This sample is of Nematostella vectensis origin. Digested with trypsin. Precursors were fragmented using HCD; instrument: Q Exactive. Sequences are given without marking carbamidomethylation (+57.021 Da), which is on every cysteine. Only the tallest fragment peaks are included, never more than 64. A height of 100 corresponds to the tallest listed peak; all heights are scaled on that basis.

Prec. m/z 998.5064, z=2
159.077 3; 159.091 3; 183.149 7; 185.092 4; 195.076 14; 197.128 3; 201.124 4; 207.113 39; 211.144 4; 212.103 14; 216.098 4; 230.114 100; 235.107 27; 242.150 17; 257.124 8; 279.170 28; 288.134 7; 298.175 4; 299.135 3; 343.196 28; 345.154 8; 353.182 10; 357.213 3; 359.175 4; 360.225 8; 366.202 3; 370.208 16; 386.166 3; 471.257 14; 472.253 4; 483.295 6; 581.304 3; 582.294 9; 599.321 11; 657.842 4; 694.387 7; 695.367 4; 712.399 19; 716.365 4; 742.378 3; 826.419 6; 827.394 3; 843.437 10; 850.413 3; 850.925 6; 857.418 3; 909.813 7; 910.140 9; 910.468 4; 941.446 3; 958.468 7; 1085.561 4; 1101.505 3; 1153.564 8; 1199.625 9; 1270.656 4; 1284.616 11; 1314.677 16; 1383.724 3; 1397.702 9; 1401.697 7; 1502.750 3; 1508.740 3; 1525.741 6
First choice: TQLQQLMDKLDSTGASFI, high, 99%
Molecular formula: C86H142N22O30S; Calculated mass: 1994.9983 Da; Precursor mass error: -0.0 ppm; Explained intensity: 79%; Protein's organism: Nematostella vectensis; Stretches of unproven order: T1-Q2, G14-A15, F17-I18
Assignments:
ion	m/z
TG internal	159.077
SF-CO internal	207.113
b2-H2O	212.103
GAS internal	216.098
b2	230.114
SF internal	235.107
QL internal	242.150
QQ internal	257.124
y2	279.170
b3	343.196
DKL internal	357.213
y3	366.202
QLQ internal	370.208
b4	471.257
LQQL internal	483.295
b5-H2O	581.304
b5-NH3	582.294
b5	599.321
b11(2+)	657.842
b6-H2O	694.387
b6-NH3	695.367
b6	712.399
b7-NH3	826.419
b7	843.437
b16-H2O(2+)	850.413
b16-NH3(2+)	850.925
y9	910.468
b8-NH3	941.446
b8	958.468
y11	1153.564
b10	1199.625
y12	1284.616
b11	1314.677
y13	1397.702
b12	1401.697
b13	1502.750
y14-NH3	1508.740
y14	1525.741